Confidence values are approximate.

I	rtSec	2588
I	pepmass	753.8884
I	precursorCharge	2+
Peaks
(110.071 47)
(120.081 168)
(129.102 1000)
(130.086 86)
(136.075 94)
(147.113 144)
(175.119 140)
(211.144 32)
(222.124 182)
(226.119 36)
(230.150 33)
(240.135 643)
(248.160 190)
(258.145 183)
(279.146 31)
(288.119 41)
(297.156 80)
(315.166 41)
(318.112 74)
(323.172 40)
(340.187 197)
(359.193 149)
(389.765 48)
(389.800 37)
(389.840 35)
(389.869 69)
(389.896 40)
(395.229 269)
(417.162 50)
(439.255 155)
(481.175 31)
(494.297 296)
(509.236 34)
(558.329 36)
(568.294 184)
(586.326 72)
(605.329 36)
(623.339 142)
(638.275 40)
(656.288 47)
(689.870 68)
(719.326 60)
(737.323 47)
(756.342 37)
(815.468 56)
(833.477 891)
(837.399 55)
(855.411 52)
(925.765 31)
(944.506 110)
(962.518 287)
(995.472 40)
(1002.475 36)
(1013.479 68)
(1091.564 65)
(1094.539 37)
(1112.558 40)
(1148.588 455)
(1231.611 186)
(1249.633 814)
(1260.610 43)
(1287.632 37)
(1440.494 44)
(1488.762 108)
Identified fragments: y1 147.11, y2 248.16, y3 395.23, y4 494.30, y5 623.34, y7 833.48, y8 962.52, y9 1091.56, y10 1148.59, y11 1249.63, b2 258.15, b3 359.19, b9 1013.48, y1-18 129.10, y1-17 130.09, y5-18 605.33, y7-18 815.47, y8-18 944.51, y11-18 1231.61, b2-18 240.14, b6-18 656.29, b9-18 995.47, b10-18 1094.54, a2 230.15, int(PL) 211.14, int(TGE) 288.12, int(EPL) 340.19, int(TGEE) 417.16, int(PLEV) 439.26, int(PLEVF) 586.33, F immonium 120.08
Leading candidate: EKTGEEPLEVFTK (99%)
Share of listed intensity explained: 78%
Bond coverage: 10 of 12
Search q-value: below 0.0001
Precursor neutral mass: 1505.762 Da
Order taken from the database: E1-K2, P7-L8

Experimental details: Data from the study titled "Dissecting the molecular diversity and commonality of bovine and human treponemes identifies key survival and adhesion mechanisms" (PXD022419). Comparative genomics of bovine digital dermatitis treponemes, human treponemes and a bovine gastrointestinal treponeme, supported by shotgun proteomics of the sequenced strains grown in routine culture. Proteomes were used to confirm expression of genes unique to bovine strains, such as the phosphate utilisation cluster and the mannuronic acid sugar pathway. For digestion, trypsin was used. Instrument used: Q Exactive.